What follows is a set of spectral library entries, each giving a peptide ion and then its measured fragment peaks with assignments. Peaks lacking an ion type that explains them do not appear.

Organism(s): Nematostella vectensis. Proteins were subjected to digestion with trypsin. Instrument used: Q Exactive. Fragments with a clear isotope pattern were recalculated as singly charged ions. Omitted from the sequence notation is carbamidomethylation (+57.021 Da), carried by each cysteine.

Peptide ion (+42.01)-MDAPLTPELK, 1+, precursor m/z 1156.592
260.1970, 14 y2
289.0847, 5 b2
360.1222, 15 b3
457.1752, 11 b4
486.2931, 100 y4
587.3420, 5 y5
797.4761, 6 y7
868.5151, 5 y8
Assignment confidence: secure

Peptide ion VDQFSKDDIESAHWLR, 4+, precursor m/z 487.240
175.1192, 19 y1
187.1078, 25 a2
215.1028, 19 b2
244.0925, 32 internal DQ
288.2029, 15 y2
474.2831, 58 y3
611.3424, 84 y4
682.3784, 13 y5
769.4093, 72 y6
880.4418, 17 y7-H2O
898.4472, 51 y7
1011.5390, 27 y8
1126.5621, 15 y9
1241.5970, 13 y10
1369.6869, 31 y11
1456.7185, 65 y12
1603.7872, 77 y13
1714.8213, 100 y14-NH3
1731.8392, 7 y14
1829.8499, 10 y15-NH3
1846.8701, 71 y15
Assignment confidence: secure

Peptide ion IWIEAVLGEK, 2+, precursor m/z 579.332
86.0970, 100 L/I immonium
147.1122, 9 y1
159.0918, 24 W immonium
272.1755, 70 a2
300.1716, 65 b2
333.1773, 10 y3
446.2563, 13 y4
545.3353, 7 y5
616.3633, 13 y6
745.4044, 44 y7
858.4959, 88 y8
Assignment confidence: secure

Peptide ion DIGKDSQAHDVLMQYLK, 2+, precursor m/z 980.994
136.0756, 1 Y immonium
147.1127, 3 y1
186.1237, 7 internal GK
201.1234, 4 a2
229.1179, 2 b2
260.1060, 1 internal MQ
260.1968, 4 y2
301.1507, 1 internal GKD
414.2340, 1 b4
423.2596, 6 y3
511.2474, 2 b5-H2O
529.2611, 5 b5
551.3203, 4 y4
616.2910, 1 b6
682.3589, 5 y5
744.3495, 1 b7
795.4489, 4 y6
894.5086, 4 y7
952.4452, 4 b9
1009.5378, 4 y8
1067.4724, 5 b10
1138.5479, 1 a11
1146.5934, 7 y9
1166.5416, 6 b11
1217.6348, 6 y10
1279.6292, 7 b12
1410.6663, 6 b13
1432.7220, 8 y12
1521.7114, 1 b14-NH3
1538.7246, 10 b14
1547.7466, 8 y13
1673.7968, 2 a15
1675.8306, 3 y14
1701.7976, 8 b15
1732.8646, 12 y15
1814.8859, 3 b16
1845.9487, 12 y16
1960.9702, 100 p
Assignment confidence: secure

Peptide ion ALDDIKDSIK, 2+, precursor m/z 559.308
84.0813, 25 K-NH3 immonium
86.0969, 100 L/I immonium
129.1023, 38 y1-H2O
130.0864, 17 y1-NH3
147.1127, 38 y1
157.1335, 77 a2
173.1284, 14 internal SI-CO
183.1128, 5 internal SI-H2O
185.1285, 29 b2
201.1230, 10 internal SI
229.1177, 6 internal LD
300.1541, 6 b3
344.1437, 2 internal LDD
347.2293, 9 y3
352.2221, 3 y6 2+
415.1810, 7 b4
462.2529, 6 y4
510.2557, 7 b5-H2O
590.3464, 7 y5
703.4322, 6 y6
771.3816, 2 b7
818.4529, 10 y7
933.4888, 51 y8
1046.5740, 15 y9
1117.6110, 50 p
Assignment confidence: secure

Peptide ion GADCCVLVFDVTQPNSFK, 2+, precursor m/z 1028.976
147.1128, 2 y1
244.0933, 2 b3
294.1817, 4 y2
373.1908, 2 internal CVL
381.2089, 2 y3
404.1215, 4 b4
420.1369, 4 internal CCV
436.0982, 3 internal DCC
533.2236, 2 internal CCVL
564.1568, 3 b5
574.2975, 2 y5-H2O
575.2874, 5 y5-NH3
592.3098, 100 y5
663.2234, 4 b6
702.3515, 3 y6-H2O
703.3434, 11 y6-NH3
776.3073, 3 b7
821.4135, 19 y7
875.3713, 3 b8
920.4792, 6 y8
1493.7783, 2 y13
Assignment confidence: secure